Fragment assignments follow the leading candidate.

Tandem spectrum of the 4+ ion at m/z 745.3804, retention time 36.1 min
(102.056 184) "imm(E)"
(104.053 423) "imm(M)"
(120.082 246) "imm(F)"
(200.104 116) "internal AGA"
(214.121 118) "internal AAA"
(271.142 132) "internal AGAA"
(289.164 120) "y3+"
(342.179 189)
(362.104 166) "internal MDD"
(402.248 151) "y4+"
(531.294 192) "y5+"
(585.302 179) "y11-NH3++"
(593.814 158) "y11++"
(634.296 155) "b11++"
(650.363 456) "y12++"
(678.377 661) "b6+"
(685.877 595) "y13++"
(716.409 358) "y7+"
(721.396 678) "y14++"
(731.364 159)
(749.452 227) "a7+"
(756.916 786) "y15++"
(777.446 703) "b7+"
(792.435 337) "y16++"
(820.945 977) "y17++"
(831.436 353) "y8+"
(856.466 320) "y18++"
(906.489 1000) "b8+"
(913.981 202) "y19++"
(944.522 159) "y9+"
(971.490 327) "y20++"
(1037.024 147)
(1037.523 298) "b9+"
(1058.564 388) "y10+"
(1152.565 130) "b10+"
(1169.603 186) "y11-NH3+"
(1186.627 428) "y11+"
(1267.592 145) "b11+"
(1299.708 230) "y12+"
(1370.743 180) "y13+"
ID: LRGFGFVEMDDAGAAAAIQNLDGKELGGR - 0.99
Elemental formula: C128H204N38O42S | Calculated monoisotopic mass: 2977.4716 Da | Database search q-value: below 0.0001 | Neutral mass: 2977.492 Da | Order not shown by the fragments: L1-F6, G23-K24, G27-R29

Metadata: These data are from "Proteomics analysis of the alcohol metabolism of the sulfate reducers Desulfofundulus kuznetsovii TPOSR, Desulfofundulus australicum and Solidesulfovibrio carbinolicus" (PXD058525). Sample conditions: material: cells; genotype: wild type; treatment: electron donor: ethanol; dose: 20 mM; medium: sulfate basal medium with cobalt and vitamin B12; time: mid-exponential phase. Digestion protease: trypsin. Instrument and fragmentation method: Orbitrap Exploris 480, HCD.